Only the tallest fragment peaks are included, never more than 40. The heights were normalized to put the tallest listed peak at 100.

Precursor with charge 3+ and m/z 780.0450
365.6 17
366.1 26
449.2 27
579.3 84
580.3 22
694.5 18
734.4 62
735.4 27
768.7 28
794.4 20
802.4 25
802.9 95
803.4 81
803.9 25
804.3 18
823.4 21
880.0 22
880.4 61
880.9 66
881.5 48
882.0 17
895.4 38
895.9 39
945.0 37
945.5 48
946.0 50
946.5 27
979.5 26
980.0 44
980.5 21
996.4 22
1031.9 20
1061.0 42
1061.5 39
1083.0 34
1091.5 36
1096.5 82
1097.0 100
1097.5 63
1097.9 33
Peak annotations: b14^2 (802.9), b5 (579.3), b19^2 (1096.5), y6 (734.4), y15^2 (880.4), b16^2 (945.5), b18^2 (1061.0), b15^2 (895.9), y19^2 (1091.5), y4 (449.2), y6 13C (735.4), b5 13C (580.3), y14^2 (823.4), b14-17^2 or b14-18^2 (794.4)
Top hit: RHGLDNYRGYSLGN(+0.98)WVC(+57.02)AAK (confidence 0.65); else RHGLDN(+0.98)YRGYSLGNWVC(+57.02)AAK (confidence 0.15)
Protein match: Lysozyme C (LYZ, P00698)
Position in protein: 32-51
Species: Gallus gallus

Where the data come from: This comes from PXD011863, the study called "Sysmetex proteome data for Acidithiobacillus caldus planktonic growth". Taxonomy: Acidithiobacillus caldus. Recorded for this sample: material: planktonic cells. The proteins underwent trypsin digestion. Acquisition instrument: LTQ Orbitrap Elite. MS2 resolution: low (0.5 m/z tolerance).